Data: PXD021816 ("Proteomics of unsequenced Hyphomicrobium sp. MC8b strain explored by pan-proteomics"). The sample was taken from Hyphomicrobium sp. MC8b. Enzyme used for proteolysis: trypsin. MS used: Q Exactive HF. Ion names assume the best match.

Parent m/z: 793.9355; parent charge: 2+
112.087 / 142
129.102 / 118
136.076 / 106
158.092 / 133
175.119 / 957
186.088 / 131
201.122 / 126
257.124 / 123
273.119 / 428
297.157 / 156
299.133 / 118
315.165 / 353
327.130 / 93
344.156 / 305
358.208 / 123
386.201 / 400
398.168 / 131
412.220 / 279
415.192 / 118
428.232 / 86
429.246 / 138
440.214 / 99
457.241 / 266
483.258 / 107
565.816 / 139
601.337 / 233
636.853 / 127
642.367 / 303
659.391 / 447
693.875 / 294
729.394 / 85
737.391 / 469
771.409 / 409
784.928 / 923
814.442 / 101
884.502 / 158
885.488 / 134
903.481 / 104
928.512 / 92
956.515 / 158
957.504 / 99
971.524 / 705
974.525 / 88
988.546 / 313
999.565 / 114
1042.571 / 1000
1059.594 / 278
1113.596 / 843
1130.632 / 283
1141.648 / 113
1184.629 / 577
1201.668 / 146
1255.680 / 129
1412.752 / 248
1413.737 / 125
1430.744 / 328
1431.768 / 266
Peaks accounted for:
175.119,y(1) +R
659.391,y(5)
988.546,y(8) +SIE
1059.594,y(9) +A
1130.632,y(10) +A
565.816,y(10)^2
1201.668,y(11) +A
601.337,y(11)^2
636.853,y(12)^2 +A
693.875,y(13)^2 +N
737.391,y(14)^2 +S
201.122,b(2) +IS
315.165,b(3) +N
386.201,b(4) +A
457.241,b(5) +A
1412.752,b(14)
158.092,y(1)-NH3
428.232,y(3)-NH3
642.367,y(5)-NH3
771.409,y(6)-NH3
884.502,y(7)-NH3
971.524,y(8)-NH3
1042.571,y(9)-NH3
1113.596,y(10)-NH3
1184.629,y(11)-NH3
1255.680,y(12)-NH3
297.157,b(3)-H2O
440.214,b(5)-NH3
358.208,a(4)
429.246,a(5)
784.928,p-H2O^2
186.088,internal NA
257.124,internal NAA
273.119,internal SNA
344.156,internal SNAA
112.087,immonium R-NH3
Sequence: ISNAAAASIETINRR (near certain)
Modified residues: none
Molecular formula: C65H115N23O23
Theoretical neutral mass: 1585.8536 Da
Precursor error: +1.8 ppm
Bonds covered: 9 of 14
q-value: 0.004
Measured neutral mass: 1585.856 Da